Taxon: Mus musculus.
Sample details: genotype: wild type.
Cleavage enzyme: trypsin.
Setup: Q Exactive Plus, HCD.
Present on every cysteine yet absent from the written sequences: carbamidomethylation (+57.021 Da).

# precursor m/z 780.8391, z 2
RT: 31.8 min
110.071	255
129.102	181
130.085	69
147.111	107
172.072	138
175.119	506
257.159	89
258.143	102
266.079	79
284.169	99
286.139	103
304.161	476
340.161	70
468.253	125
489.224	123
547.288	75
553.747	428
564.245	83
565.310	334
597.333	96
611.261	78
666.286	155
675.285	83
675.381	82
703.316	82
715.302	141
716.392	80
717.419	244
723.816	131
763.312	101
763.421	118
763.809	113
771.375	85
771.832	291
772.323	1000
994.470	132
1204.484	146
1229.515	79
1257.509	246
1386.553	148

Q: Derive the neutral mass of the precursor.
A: 1559.664 Da, where the mass equals 2 times (m/z − 1.00728).

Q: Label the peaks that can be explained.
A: [(175.119, "y1 +R"), (304.161, "y2 +E"), (564.245, "y4 +ME"), (489.224, "y7++ +QER"), (553.747, "y8++ +E"), (611.261, "y9++ +D"), (675.285, "y10++ +Q"), (723.816, "y11++ +P"), (340.161, "b3 +NPQ"), (1257.509, "b10"), (1386.553, "b11 +E"), (703.316, "y5-NH3"), (1204.484, "y9-NH3"), (666.286, "y10-H2O++"), (715.302, "y11-NH3++"), (1229.515, "a10"), (771.832, "precursor-H2O++"), (772.323, "precursor-NH3++")]

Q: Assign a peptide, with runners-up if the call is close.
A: NPQDEQERMEER - confident